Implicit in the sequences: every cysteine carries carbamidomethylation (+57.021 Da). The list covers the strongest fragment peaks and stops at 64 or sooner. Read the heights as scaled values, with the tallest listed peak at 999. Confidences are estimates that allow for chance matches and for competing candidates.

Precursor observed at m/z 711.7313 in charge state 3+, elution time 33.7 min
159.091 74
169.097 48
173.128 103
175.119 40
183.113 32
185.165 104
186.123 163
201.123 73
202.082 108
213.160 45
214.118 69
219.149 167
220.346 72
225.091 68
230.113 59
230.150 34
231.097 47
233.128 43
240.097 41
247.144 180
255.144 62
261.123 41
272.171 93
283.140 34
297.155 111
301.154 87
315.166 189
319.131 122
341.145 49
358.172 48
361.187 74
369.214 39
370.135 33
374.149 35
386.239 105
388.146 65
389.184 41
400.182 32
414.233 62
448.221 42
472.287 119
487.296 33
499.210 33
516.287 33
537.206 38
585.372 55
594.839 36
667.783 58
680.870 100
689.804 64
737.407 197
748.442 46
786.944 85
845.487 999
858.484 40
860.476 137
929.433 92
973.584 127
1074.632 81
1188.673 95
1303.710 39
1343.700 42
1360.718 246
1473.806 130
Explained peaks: 175.12 is y1 +R; 272.17 is y2 +P; 472.29 is y4 +SL; 585.37 is y5 +I; 748.44 is y6 +Y; 845.49 is y7 +P; 973.58 is y8 +K; 487.30 is y8++; 1074.63 is y9 +T; 1188.67 is y10 +N; 594.84 is y10++; 1303.71 is y11 +D; 1360.72 is y12 +G; 680.87 is y12++; 1473.81 is y13 +I; 737.41 is y13++; 786.94 is y14++ +V; 860.48 is y15++ +F; 201.12 is b2 +LS; 315.17 is b3 +N; 414.23 is b4 +V; 255.14 is y2-NH3; 1343.70 is y12-NH3; 183.11 is b2-H2O; 297.16 is b3-H2O; 173.13 is a2; 386.24 is a4; 185.17 is internal VI-CO; 186.12 is internal NV-CO; 202.08 is internal SN; 213.16 is internal VI; 214.12 is internal NV; 219.15 is internal VF-CO; 230.15 is internal TK; 233.13 is internal PY-CO; 247.14 is internal VF; 261.12 is internal PY; 361.19 is internal NVF; 388.15 is internal GDNT; 400.18 is internal IGDN; 448.22 is internal SNVF
Match: LSNVFVIGDNTKPYISLPR (99%)
Calculated monoisotopic mass: 2132.1630 Da | Bond coverage: 16 of 18 | From protein: 40S ribosomal protein S4 (PF3D7_1105400, Q8IIU8) | Neutral mass: 2132.172 Da

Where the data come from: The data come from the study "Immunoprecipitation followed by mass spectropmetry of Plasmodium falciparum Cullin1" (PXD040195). Source species: Plasmodium falciparum 3D7. Sample details: material: parasite lysate (asexual erythrocytic stages); genotype: GFP-expressing control; treatment: GFP-Trap immunoprecipitation; time: asynchronous culture; medium: RPMI 1640-albumax with human erythrocytes; extract: GFP-Trap eluate, in-gel tryptic digest. The protease used was trypsin. Instrument: Q Exactive HF, HCD.